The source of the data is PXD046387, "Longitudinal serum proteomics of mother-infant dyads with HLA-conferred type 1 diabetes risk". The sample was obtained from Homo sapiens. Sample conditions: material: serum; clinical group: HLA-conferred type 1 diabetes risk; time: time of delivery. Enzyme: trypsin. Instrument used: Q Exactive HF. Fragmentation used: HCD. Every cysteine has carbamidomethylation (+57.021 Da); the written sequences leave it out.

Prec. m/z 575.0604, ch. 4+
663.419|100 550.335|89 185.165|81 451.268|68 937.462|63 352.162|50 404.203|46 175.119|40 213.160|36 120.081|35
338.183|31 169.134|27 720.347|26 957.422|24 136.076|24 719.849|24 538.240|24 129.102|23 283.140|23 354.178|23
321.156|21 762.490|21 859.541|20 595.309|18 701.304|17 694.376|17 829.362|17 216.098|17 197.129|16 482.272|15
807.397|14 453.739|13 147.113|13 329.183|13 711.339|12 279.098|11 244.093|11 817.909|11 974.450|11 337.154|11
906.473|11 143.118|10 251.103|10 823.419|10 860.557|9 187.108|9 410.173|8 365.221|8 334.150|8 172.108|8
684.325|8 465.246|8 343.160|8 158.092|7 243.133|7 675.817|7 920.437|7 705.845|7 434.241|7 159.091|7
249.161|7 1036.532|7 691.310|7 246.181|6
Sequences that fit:
1) N[Deamidated]VHWYQQKPGQAPVLVIYR: high, 98%
Elemental formula: C108H161N29O27
Monoisotopic mass: 2296.2117 Da
Intensity explained: 66%
Bond coverage: 13 of 18
Protein match: Immunoglobulin lambda variable 3-9 (IGLV3-9, A0A075B6K5)
Position in protein: 50-68
Stretches of unproven order: N1-H3, K8-Q11
Identified fragments: imm(Y) at 136.076 | y_1-NH3 at 158.092 | imm(W) at 159.091 | int. PV-CO at 169.134 | y_1 at 175.119 | int. VL-CO at 185.165 | a_2 at 187.108 | int. PV at 197.129 | int. VL at 213.160 | int. PGQ at 283.140 | y_2-NH3 at 321.156 | b_3-H2O at 334.150 | y_2 at 338.183 | b_3 at 352.162 | int. PGQA at 354.178 | y_3-NH3 at 434.241 | y_3 at 451.268 | int. QQKP at 482.272 | b_4 at 538.240 | y_4 at 550.335 | y_5 at 663.419 | b_11-NH3(2+) at 675.817 | b_11(2+) at 684.325 | b_5 at 701.304 | b_12-NH3(2+) at 711.339 | b_12(2+) at 719.849 | b_12(2+) M+1 at 720.347 | y_6 at 762.490 | b_14(2+) at 817.909 | b_6 at 829.362 | y_7 at 859.541 | b_7 at 957.422